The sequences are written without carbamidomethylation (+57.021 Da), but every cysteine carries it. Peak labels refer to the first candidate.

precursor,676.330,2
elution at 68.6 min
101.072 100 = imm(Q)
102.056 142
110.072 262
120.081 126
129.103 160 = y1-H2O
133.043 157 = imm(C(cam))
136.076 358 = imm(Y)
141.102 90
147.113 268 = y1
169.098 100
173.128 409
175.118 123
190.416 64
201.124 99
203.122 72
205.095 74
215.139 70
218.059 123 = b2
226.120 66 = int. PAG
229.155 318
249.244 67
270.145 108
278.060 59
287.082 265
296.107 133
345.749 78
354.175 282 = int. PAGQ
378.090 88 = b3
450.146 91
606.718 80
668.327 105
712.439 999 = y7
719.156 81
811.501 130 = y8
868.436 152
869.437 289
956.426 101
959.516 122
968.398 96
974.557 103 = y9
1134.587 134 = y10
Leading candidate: GCCYVPAGQVLK (0.90)
PTMs: only the fixed ones | Elemental formula: C58H94N16O17S2 | Monoisotopic mass: 1350.6424 Da | Matched intensity: 44% | Cleavages seen: 5 of 11 | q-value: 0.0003 | Species: Mus musculus | Precursor neutral mass: 1350.645 Da

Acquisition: The analysed material came from Mus musculus. Recorded for this sample: strain: LLCsr; tumor type: lung cancer; extract: membrane-enriched fraction. Digestion: trypsin. Fragmentation by HCD; spectra measured on Q Exactive.